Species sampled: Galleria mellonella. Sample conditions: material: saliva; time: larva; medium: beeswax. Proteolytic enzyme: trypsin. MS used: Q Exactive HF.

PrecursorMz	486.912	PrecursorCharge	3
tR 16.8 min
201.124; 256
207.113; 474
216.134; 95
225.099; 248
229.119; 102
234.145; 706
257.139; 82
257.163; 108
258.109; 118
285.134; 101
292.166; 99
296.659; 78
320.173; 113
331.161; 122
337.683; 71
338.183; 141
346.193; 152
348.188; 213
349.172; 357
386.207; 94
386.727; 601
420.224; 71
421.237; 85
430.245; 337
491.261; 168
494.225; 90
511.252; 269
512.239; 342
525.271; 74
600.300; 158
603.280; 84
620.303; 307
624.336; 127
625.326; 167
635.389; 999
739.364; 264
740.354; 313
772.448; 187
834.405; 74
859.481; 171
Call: AYKQEVDLYN[+0.9840]SK
Estimated confidence: favoured
Not ruled out: AYKQEVDLYNSK with an M+1 precursor, outside chance
The 1 Da shift has two readings: isotope or deamidation.
Assignments (first sequence):
201.124; 256 <unknown>
207.113; 474 <a2>
216.134; 95 <y2-H2O>
225.099; 248 <unknown>
229.119; 102 <unknown>
234.145; 706 <y2>
257.139; 82 <unknown>
257.163; 108 <unknown>
258.109; 118 <unknown>
285.134; 101 <unknown>
292.166; 99 <unknown>
296.659; 78 <unknown>
320.173; 113 <unknown>
331.161; 122 <y3-H2O>
337.683; 71 <unknown>
338.183; 141 <unknown>
346.193; 152 <unknown>
348.188; 213 <unknown>
349.172; 357 <y3>
386.207; 94 <int KQE>
386.727; 601 <unknown>
420.224; 71 <int YKQ>
421.237; 85 <unknown>
430.245; 337 <unknown>
491.261; 168 <b4>
494.225; 90 <y4-H2O>
511.252; 269 <unknown>
512.239; 342 <y4>
525.271; 74 <unknown>
600.300; 158 <unknown>
603.280; 84 <b5-NH3>
620.303; 307 <b5>
624.336; 127 <unknown>
625.326; 167 <y5>
635.389; 999 <unknown>
739.364; 264 <unknown>
740.354; 313 <y6>
772.448; 187 <unknown>
834.405; 74 <b7>
859.481; 171 <unknown>